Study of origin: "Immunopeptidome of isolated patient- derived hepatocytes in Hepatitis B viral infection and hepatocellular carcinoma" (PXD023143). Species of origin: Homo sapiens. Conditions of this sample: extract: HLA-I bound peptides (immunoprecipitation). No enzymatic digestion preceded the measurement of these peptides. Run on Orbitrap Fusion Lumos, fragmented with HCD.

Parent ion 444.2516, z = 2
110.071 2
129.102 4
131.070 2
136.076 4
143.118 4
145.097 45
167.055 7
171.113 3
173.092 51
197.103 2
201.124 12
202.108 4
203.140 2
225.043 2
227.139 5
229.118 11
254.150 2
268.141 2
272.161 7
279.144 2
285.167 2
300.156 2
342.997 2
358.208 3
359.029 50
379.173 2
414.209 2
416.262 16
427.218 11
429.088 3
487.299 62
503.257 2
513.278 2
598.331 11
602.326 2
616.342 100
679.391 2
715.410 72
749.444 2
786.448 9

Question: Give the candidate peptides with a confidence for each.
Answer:
* TAVEAGRAL [0.99]

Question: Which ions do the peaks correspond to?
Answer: 616.342 y6 | 715.410 y7 | 487.299 y5 | 173.092 b2 | 145.097 a2 | 416.262 y4 | 201.124 internal VE-CO | 229.118 internal VE | 598.331 y6-H2O | 786.448 y8 | 272.161 b3 | 143.118 internal AV-CO | 171.113 internal AV | 358.208 y7++ | 414.209 internal EAGR | 254.150 b3-H2O | 203.140 y2 | 285.167 internal AGR | 300.156 internal AVE

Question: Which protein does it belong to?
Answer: Patatin-like phospholipase domain-containing protein 6 (PNPLA6, Q8IY17), residues 648 to 656.

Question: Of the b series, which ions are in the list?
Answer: b2 and b3.